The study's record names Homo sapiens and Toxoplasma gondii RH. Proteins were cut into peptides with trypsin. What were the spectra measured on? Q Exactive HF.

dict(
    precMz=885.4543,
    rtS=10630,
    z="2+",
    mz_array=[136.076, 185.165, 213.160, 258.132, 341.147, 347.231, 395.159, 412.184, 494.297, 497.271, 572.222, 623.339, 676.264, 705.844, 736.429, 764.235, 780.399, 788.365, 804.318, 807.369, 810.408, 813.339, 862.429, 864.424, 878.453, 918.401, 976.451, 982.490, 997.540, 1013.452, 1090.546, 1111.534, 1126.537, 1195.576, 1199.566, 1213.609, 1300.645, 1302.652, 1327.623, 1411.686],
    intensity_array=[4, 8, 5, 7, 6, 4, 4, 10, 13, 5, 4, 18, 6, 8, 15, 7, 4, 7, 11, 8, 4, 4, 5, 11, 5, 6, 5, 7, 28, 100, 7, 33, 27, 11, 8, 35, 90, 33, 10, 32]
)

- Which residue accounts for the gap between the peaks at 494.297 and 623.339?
  Gap: 129.042 | Match: glutamate (E) | Residue mass: 129.043

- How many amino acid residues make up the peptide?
  A total of 15 residues.

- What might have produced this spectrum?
  IVEQSTDNFLEFTVK
P(correct): 0.99
Alternative assignments: none in contention

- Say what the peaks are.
  347.231  y3
494.297  y4
623.339  y5
736.429  y6
997.540  y8
1213.609  y10
1300.645  y11
213.160  b2
1411.686  y12-17
705.844  y12-18^2+
185.165  a2

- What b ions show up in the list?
  b2.

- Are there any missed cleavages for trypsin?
  Missed sites: 0.

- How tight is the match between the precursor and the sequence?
  We calculate m/z 885.4514, so the error is +3.2 ppm.